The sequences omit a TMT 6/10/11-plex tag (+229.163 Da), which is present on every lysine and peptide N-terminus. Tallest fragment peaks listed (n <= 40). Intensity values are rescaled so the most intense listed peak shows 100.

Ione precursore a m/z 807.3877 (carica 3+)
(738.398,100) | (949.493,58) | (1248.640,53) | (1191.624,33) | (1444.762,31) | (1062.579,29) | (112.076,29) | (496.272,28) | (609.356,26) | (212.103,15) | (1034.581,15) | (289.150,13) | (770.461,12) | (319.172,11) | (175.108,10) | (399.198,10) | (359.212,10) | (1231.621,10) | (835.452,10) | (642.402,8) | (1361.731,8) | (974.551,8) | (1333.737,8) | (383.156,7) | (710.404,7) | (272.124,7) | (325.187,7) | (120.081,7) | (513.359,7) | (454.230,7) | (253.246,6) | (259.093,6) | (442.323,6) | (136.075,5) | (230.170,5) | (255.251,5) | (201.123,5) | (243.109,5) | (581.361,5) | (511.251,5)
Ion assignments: 120.081 F immonium, 136.075 Y immonium, 230.170 whole tag, 319.172 y3, 442.323 b2, 513.359 b3, 642.402 b4, 770.461 b5, 974.551 b7
Suggested sequence: VLAEQFGIEEYGYEEN[Deamidated]GSR
Reliability: 70%

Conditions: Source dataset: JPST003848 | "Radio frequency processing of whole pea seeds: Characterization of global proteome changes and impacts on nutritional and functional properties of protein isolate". The sample under study is from Lathyrus oleraceus subsp. oleraceus. Protein isolate from pea seeds, TMT labelling, fractionation into 8 fractions per plex, LC-MS/MS on Q Exactive. Sample conditions: material: seed protein isolate. Peptides were produced with trypsin as the protease. The experiment used Q Exactive as its mass spectrometer.